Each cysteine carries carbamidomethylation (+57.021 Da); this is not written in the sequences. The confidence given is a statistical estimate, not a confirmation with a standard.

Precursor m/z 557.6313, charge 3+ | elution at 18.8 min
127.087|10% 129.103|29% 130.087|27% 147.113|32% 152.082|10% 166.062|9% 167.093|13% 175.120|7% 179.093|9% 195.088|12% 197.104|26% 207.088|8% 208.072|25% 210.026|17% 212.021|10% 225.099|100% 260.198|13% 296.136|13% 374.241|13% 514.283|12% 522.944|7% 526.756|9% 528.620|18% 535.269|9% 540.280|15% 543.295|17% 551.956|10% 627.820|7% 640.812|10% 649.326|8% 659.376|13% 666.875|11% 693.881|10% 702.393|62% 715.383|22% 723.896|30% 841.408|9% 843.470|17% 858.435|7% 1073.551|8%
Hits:
1) SHANRFQK[Carbamyl]GLDNLK (fairly high)
Modified residues: carbamylation on K8
Chemical formula: C71H115N25O22
Error: +4.3 ppm
Share of listed intensity explained: 57%
Bonds covered: 9 of 13
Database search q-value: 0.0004
Source protein: Rubrerythrin (rbr, A0A0S4KSY1)
Taxon: Candidatus Nitrospira
Precursor neutral mass: 1669.872 Da
Residues the ladder does not order: N4-Q7, L10-D11
Fragment annotation: 147.113 y1; 260.198 y2; 374.241 y3; 659.376 y6; 723.896 y12^2; 528.620 y13^3; 225.099 b2; 296.136 b3; 841.408 b7; 535.269 b9^2; 649.326 b11^2; 129.103 y1-H2O; 130.087 y1-NH3; 715.383 y12-NH3^2; 207.088 b2-H2O; 526.756 b9-NH3^2; 640.812 b11-NH3^2; 197.104 a2; 551.956 prec-NH3^3

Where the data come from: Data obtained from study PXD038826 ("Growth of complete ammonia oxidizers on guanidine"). The sample was prepared from Candidatus Nitrospira inopinata. The peptides result from digestion with trypsin. Peptides were fragmented with HCD and the spectra were recorded on Q Exactive HF.